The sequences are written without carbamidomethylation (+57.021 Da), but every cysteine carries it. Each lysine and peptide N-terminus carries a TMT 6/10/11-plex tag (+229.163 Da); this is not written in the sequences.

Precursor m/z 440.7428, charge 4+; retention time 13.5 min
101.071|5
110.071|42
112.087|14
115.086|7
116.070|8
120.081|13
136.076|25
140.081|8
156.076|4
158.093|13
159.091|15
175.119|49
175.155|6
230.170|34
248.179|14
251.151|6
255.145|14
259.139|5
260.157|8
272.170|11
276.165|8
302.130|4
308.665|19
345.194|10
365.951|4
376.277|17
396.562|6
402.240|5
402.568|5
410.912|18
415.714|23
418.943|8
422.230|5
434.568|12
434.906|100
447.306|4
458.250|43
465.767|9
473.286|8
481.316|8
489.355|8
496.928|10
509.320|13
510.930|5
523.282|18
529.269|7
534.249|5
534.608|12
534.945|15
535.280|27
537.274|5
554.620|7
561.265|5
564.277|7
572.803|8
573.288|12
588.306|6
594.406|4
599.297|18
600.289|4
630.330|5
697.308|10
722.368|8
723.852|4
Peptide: DRDVDKDWPR - 99%
Error: +0.1 ppm | Explained intensity: 52% | Bond coverage: 9 of 9 | Protein: Zinc finger CCCH-type containing 13 (ZC3H13, A0A8V0XEC8) | Residues: 1306-1315 | Organism: Gallus gallus | Measured neutral mass: 1758.942 Da | Order not fixed by the main ion series: none
Peak labels: 112.087: imm R-NH3, 158.093: y1-NH3+, 159.091: imm W, 175.119: y1+, 230.170: tag ion, 251.151: b2++, 255.145: y2-NH3+, 272.170: y2+, 308.665: b3++, 345.194: b1+, 396.562: b6+++, 415.714: b5++, 434.906: b7+++, 458.250: y3+, 465.767: y5++, 473.286: int. DK, 496.928: b8+++, 523.282: y6++, 573.288: y4+, 599.297: b3-NH3+, 630.330: y8++

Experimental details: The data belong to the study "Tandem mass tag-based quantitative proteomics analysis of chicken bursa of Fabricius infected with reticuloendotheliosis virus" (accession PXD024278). Sample from Gallus gallus. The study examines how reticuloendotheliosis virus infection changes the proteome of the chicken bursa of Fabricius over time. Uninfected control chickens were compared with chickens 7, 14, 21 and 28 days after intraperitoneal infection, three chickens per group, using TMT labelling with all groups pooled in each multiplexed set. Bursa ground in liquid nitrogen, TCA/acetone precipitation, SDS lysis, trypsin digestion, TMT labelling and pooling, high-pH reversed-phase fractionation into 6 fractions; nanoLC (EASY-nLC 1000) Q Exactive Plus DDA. Sample details: strain: specific-pathogen-free chicken; material: bursa of Fabricius; fraction: 5. Cleaved with trypsin. The peptide ions were fragmented by HCD; the mass spectrometer was Q Exactive Plus.